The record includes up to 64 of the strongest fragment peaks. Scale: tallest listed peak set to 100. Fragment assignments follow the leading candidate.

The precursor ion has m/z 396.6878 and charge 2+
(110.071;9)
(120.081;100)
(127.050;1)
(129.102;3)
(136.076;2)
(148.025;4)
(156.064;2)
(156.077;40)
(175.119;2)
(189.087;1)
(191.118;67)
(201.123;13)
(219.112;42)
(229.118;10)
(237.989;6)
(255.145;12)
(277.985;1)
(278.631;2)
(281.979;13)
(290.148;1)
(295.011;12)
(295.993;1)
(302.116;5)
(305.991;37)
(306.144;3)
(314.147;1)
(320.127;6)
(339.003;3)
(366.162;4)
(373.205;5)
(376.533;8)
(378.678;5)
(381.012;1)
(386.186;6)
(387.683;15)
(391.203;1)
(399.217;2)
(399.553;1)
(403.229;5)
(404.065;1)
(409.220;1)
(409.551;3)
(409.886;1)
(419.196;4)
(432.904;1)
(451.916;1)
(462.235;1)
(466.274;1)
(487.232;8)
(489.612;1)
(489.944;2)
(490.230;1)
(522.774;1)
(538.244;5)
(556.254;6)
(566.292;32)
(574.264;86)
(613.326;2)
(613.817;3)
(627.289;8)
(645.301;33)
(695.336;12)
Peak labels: 156.077 [y(1) +H], 255.145 [y(2) +V], 386.186 [y(3) +M], 487.232 [y(4) +T], 574.264 [y(5) +S], 645.301 [y(6) +A], 219.112 [b(2) +FA], 306.144 [b(3) +S], 556.254 [y(5)-H2O], 278.631 [y(5)-H2O^2], 627.289 [y(6)-H2O], 314.147 [y(6)-H2O^2], 191.118 [a(2)], 387.683 [prec-H2O^2], 189.087 [internal ST], 302.116 [internal STM-H2O], 320.127 [internal STM], 419.196 [internal STMV], 110.071 [H immonium], 120.081 [F immonium]
Likeliest peptide: FASTMVH, probability 99%
PTMs: none; Theoretical neutral mass: 791.3636 Da; Mass error: -3.2 ppm; Source protein: Protein VAC14 homolog (VAC14, Q08AM6); Location: 581-587; Taxon: Homo sapiens; Order taken from the database: none

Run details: The sample analysed here came from Homo sapiens. The technique used to fragment the peptides was HCD.